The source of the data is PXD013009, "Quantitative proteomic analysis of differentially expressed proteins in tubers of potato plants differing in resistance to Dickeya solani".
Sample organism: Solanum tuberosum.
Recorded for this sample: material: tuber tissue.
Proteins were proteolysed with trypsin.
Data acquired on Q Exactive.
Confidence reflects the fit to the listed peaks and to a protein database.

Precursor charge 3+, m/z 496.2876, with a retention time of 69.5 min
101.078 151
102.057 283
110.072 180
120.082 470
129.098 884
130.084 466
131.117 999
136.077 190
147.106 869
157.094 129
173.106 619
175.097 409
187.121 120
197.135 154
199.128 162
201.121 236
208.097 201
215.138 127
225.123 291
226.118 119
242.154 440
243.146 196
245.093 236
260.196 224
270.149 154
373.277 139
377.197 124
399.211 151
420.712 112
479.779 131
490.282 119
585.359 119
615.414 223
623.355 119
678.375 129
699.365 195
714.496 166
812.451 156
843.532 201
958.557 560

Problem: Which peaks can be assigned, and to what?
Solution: 130.084: y1-NH3, 225.123: b2-NH3, 242.154: b2, 260.196: y2, 373.277: y3, 479.779: y8++, 490.282: precursor-H2O+++, 615.414: y5, 623.355: y11++, 678.375: y12-H2O++, 714.496: y6, 843.532: y7, 958.557: y8

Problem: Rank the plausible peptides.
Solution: {"LQSSIDEVNKLIK": 0.99}

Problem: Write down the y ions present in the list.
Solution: y2, y3, y5, y6, y7, y8 and y11.

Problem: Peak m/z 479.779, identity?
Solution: The identity of the m/z 479.779 peak is y8++: the last 8 residues (DEVNKLIK), charge 2+.